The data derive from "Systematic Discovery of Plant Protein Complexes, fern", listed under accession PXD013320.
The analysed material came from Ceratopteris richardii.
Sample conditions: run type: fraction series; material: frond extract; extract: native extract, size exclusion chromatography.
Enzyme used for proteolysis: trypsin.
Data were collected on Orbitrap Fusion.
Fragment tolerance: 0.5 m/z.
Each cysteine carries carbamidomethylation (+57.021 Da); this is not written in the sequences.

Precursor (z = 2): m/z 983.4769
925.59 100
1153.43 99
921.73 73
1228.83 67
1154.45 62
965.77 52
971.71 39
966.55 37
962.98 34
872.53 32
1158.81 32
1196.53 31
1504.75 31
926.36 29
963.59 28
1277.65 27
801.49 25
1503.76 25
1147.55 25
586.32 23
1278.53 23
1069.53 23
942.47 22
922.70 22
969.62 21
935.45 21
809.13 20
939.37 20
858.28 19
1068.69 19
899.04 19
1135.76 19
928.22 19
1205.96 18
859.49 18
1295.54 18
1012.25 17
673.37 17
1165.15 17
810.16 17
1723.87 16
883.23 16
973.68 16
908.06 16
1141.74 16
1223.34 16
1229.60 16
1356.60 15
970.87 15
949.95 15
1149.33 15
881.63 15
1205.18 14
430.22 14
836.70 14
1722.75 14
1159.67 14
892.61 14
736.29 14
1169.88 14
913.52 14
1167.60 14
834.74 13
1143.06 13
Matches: {"DSFLFQNEIAEIEGEPK": 0.99}
Modified residues: none | Formula: C88H132N20O31 | Error: +1.3 ppm | Bonds covered: 8 of 16 | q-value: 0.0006 | Protein match: Uncharacterized protein (KP509_34G032800, A0A8T2QK43) | Precursor neutral mass: 1964.939 Da | Residues the ladder does not order: D1-F3, N7-I9, E11-E13, G14-E15, P16-K17
Annotation:
925.59 100 = unknown
1153.43 99 = unknown
921.73 73 = unknown
1228.83 67 = y11
1154.45 62 = unknown
965.77 52 = unknown
971.71 39 = unknown
966.55 37 = unknown
962.98 34 = unknown
872.53 32 = y8
1158.81 32 = unknown
1196.53 31 = unknown
1504.75 31 = unknown
926.36 29 = unknown
963.59 28 = b8-18
1277.65 27 = b11-17
801.49 25 = y7
1503.76 25 = y13
1147.55 25 = b10-18
586.32 23 = unknown
1278.53 23 = b11-17 M+1
1069.53 23 = unknown
942.47 22 = unknown
922.70 22 = unknown
969.62 21 = unknown
935.45 21 = unknown
809.13 20 = y14^2
939.37 20 = unknown
858.28 19 = unknown
1068.69 19 = unknown
899.04 19 = unknown
1135.76 19 = unknown
928.22 19 = unknown
1205.96 18 = unknown
859.49 18 = unknown
1295.54 18 = unknown
1012.25 17 = unknown
673.37 17 = unknown
1165.15 17 = unknown
810.16 17 = unknown
1723.87 16 = b15 M+1
883.23 16 = unknown
973.68 16 = unknown
908.06 16 = unknown
1141.74 16 = unknown
1223.34 16 = unknown
1229.60 16 = unknown
1356.60 15 = y12
970.87 15 = unknown
949.95 15 = unknown
1149.33 15 = unknown
881.63 15 = unknown
1205.18 14 = unknown
430.22 14 = y4
836.70 14 = unknown
1722.75 14 = b15
1159.67 14 = unknown
892.61 14 = unknown
736.29 14 = unknown
1169.88 14 = unknown
913.52 14 = unknown
1167.60 14 = unknown
834.74 13 = unknown
1143.06 13 = unknown